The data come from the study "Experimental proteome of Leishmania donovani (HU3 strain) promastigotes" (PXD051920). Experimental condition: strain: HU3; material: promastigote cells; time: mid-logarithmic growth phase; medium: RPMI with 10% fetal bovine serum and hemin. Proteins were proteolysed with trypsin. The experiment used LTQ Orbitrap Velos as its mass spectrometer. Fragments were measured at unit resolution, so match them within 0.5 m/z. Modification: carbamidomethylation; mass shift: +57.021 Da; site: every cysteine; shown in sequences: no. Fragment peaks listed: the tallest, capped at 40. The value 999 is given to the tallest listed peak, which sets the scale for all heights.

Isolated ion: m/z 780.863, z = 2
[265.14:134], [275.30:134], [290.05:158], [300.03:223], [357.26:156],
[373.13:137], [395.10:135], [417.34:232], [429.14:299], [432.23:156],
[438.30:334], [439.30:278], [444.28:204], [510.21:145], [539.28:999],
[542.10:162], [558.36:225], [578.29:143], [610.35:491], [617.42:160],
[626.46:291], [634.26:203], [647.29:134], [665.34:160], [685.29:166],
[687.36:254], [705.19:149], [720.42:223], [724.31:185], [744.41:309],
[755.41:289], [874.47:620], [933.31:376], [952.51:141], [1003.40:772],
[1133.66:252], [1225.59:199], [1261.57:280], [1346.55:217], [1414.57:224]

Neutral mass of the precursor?
From (m/z − 1.00728) × 2 we get 1559.711 Da.

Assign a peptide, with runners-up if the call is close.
{"AVEEEETYATYQK": "high, 99%"}

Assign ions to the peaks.
y(2) = 275.30; b(3) = 300.03; b(4) = 429.14; y(3) = 438.30; y(4) = 539.28; b(5) = 558.36; y(5) = 610.35; b(6) = 687.36; y(6)-18 = 755.41; y(7) = 874.47; b(8)-18 = 933.31; y(8) = 1003.40; y(10) = 1261.57; b(12) = 1414.57

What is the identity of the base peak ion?
m/z 539.28 is y(4): the last 4 residues (TYQK), charge 1+.

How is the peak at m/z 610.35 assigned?
m/z 610.35, ion y(5), the last 5 residues (ATYQK), charge 1+.

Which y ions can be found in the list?
y2, y3, y4, y5, y7, y8 and y10.